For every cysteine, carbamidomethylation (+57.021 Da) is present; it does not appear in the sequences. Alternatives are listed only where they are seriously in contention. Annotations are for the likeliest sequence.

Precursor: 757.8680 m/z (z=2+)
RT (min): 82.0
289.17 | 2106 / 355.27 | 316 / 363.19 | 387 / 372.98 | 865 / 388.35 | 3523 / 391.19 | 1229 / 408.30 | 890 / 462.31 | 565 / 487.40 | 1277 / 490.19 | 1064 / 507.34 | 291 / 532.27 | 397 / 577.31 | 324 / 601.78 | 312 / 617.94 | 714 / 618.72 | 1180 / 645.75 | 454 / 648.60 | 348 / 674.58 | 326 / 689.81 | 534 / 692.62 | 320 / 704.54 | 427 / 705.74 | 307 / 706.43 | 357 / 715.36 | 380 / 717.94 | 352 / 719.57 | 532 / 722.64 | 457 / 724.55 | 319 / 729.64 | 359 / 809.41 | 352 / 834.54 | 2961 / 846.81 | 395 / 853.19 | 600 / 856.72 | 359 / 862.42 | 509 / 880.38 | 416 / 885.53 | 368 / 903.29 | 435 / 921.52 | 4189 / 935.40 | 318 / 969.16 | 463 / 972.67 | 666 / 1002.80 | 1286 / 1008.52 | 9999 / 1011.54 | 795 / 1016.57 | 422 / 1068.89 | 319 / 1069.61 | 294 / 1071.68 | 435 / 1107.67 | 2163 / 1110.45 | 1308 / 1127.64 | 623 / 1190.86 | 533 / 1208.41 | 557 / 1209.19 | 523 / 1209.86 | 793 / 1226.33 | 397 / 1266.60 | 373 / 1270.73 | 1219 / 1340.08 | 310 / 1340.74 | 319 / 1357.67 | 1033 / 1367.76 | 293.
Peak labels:
| m/z | ion |
|---|---|
| 289.17 | y3 |
| 388.35 | y4 |
| 487.40 | y5 |
| 834.54 | y8 |
| 921.52 | y9 |
| 1008.52 | y10 |
| 1107.67 | y11 |
| 1270.73 | y12 |
| 1357.67 | y13 |
| 408.30 | b3 |
| 507.34 | b4 |
| 1127.64 | b10 |
| 391.19 | b3-NH3 |
| 490.19 | b4-NH3 |
| 577.31 | b5-NH3 |
| 880.38 | b8-NH3 |
| 1011.54 | b9-NH3 |
| 1110.45 | b10-NH3 |
| 1266.60 | b12-NH3 |
Top candidate: R(+0.98)SYVSSSEMVVGGR
Match confidence: highly likely, 90%
Chemical formula: C62H103N19O23S | Calculated mass: 1513.7195 Da | Error: +1.3 ppm | Intensity explained: 63% | Bonds covered: 9 of 13 | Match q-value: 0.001 | Neutral mass: 1513.721 Da | Order not fixed by the main ion series: S7-M9, G12-R14

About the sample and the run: The sample derives from Bos taurus. The protease here was trypsin. Fragment spectra were generated by CID and measured on LTQ Orbitrap. MS2 resolution: low (0.5 m/z tolerance).